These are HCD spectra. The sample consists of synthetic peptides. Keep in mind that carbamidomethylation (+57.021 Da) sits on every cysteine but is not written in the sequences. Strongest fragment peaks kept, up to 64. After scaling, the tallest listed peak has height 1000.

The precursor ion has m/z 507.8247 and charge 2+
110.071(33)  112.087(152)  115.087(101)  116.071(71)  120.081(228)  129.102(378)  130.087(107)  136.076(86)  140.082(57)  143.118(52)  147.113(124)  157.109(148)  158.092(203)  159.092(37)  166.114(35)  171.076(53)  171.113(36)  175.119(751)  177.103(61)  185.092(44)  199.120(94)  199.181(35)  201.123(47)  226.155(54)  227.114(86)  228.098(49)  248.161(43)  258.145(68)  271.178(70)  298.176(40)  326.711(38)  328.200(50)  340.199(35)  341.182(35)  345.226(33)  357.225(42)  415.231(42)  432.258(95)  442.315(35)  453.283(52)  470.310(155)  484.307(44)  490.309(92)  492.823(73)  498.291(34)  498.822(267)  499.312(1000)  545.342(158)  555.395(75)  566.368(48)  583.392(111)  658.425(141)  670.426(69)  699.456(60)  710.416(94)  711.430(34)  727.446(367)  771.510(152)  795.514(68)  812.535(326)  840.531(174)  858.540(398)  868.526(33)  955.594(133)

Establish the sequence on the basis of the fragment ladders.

For the precursor at m/z 507.8247 in charge state 2+, the neutral mass is 1013.635 Da.

y series, C-terminal end first, starting from the mass of water plus a proton (19.018):
y1 175.119: +156.101 = R
y3 345.226: +170.107 = possibly A + V, or G + L/I (order not shown)
y4 432.258: +87.032 = S
y5 545.342: +113.084 = L/I
y6 658.425: +113.083 = L/I
y7 771.510: +113.085 = L/I
y8 858.540: +87.030 = S
Step from the final y ion to the whole peptide (MH+): 156.10 = R

b ladder as read from the N-terminus, with a proton (1.007) as the base:
b? 357.225: +356.218 = a gap, not read here
b? 470.310: +113.085 = L/I
b? 583.392: +113.082 = L/I
b? 670.426: +87.034 = S
b? 727.446: +57.020 = G
b? 840.531: +113.085 = L/I
Gap from the last b ion to MH+ - H2O: 156.10 = R

We match the spectrum to RSLLLSGLR, calculated mass 1013.635 Da. These steps cannot tell L from I.

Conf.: 99%
Peak labels: y1 = 175.119; y3 = 345.226; y4 = 432.258; y5 = 545.342; y6 = 658.425; y7 = 771.510; y8 = 858.540; b3 = 357.225; b4 = 470.310; b5 = 583.392; b6 = 670.426; b7 = 727.446; b8 = 840.531; y1-H2O = 157.109; y1-NH3 = 158.092; y2-NH3 = 271.178; y3-NH3 = 328.200; y4-NH3 = 415.231; b2-NH3 = 227.114; b3-NH3 = 340.199; b4-NH3 = 453.283; b5-NH3 = 566.368; b6-H2O^2 = 326.711; b7-NH3 = 710.416; a4 = 442.315; a5 = 555.395; a7 = 699.456; a8 = 812.535; parent-H2O^2 = 498.822; parent-NH3^2 = 499.312; int. GL-CO = 143.118; int. GL = 171.113; int. SL = 201.123; int. LSG = 258.145; immonium R-NH3 = 112.087